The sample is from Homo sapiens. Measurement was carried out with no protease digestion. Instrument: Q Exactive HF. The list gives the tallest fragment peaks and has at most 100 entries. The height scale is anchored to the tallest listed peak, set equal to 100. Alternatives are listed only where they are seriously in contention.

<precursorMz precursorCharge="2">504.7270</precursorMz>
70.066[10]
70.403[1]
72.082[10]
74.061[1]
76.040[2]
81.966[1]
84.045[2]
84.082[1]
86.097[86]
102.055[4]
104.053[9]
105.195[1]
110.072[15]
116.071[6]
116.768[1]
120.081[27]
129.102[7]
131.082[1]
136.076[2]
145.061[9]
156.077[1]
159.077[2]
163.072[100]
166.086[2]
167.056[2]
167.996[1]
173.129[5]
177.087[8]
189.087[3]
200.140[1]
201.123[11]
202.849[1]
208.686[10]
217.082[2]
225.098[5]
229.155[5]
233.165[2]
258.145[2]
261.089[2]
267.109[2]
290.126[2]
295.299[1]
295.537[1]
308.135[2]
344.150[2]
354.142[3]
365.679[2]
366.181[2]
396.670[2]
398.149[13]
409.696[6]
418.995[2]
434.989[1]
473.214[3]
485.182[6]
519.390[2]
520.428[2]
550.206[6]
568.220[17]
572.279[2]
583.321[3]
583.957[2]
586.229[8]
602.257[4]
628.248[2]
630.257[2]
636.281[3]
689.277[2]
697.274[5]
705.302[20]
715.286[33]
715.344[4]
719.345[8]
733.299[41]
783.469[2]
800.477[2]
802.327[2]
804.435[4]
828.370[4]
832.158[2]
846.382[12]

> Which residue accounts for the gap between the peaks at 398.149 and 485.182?
Delta = 87.033; match: serine (S) (residue mass 87.032).

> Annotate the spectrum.
74.061 -> imm. T, 76.040 -> y1, 84.045 -> imm. E-H2O, 86.097 -> imm. L/I, 102.055 -> imm. E, 104.053 -> imm. M, 110.072 -> imm. H, 120.081 -> imm. F, 145.061 -> y2-H2O, 163.072 -> y2, 173.129 -> internal LS-CO, 189.087 -> internal ST, 201.123 -> internal LS, 225.098 -> internal HS, 258.145 -> y3-H2O, 261.089 -> b2, 267.109 -> internal EH, 354.142 -> internal EHS, 365.679 -> y7-H2O(2+), 398.149 -> b3, 473.214 -> internal HSTF, 485.182 -> b4, 568.220 -> b5-H2O, 586.229 -> b5, 705.302 -> a6, 715.286 -> b6-H2O, 733.299 -> b6, 828.370 -> b7-H2O, 846.382 -> b7

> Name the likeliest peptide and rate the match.
  MEHSTFLSG (near certain, 99%)

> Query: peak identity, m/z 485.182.
You are looking at b4 at m/z 485.182, which corresponds to the first 4 residues (MEHS), charge 1+.